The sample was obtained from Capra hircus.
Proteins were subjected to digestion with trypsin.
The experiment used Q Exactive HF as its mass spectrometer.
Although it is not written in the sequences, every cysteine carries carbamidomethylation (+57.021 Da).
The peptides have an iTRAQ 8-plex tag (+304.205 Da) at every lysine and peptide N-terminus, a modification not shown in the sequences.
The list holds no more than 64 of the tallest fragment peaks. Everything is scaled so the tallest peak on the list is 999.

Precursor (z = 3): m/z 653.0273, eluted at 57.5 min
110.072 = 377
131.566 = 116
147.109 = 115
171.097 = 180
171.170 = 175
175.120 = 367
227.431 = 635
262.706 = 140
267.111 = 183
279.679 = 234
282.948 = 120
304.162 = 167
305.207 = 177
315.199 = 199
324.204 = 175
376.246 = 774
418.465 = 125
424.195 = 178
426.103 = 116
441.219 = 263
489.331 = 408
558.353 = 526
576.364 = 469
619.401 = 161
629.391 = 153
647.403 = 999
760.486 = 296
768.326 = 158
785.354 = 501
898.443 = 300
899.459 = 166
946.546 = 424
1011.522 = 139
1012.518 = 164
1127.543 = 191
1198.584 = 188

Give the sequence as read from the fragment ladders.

The precursor m/z of 653.0273 at charge 3+ translates to a neutral mass of 1956.060 Da.

y ladder as read from the C-terminus, with water plus a proton (19.018) as the base:
y1 175.120: +156.102 = R
y2 304.162: +129.042 = E
y3 441.219: +137.057 = H
y? 785.354: +344.135 = an unresolved gap
y? 898.443: +113.089 = L/I
y? 1011.522: +113.079 = L/I
Delta mass, final y ion to intact peptide (MH+): 945.55 = an unresolved gap

Start at 1.007 (a proton) and follow the b series from the N-terminus:
b1 376.246: +375.239 = A with the terminal +304.21
b2 489.331: +113.085 = L/I
b3 576.364: +87.033 = S
b4 647.403: +71.039 = A
b5 760.486: +113.083 = L/I
b? 946.546: +186.060 = maybe W, or A + D, or E + G; order not shown

Combined: ALSAL[186.060 Da]LL[344.135 Da]HER. These steps give only the mass of each gap. I and L are not distinguished.

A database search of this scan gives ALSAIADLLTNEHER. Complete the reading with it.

Gap 186.060 -> AD (186.064)
Gap 344.135 -> TNE (344.133)
Its calculated mass is 1956.058 Da, and the precursor gives 1956.060.

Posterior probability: 99%
What each peak is: 175.120 [y1+], 304.162 [y2+], 441.219 [y3+], 785.354 [y6+], 898.443 [y7+], 1011.522 [y8+], 376.246 [b1+], 489.331 [b2+], 576.364 [b3+], 647.403 [b4+], 760.486 [b5+], 946.546 [b7+], 424.195 [y3-NH3+], 768.326 [y6-NH3+], 558.353 [b3-H2O+], 629.391 [b4-H2O+], 267.111 [EH internal], 110.072 [imm. H], 1012.518 [y8+ isotope]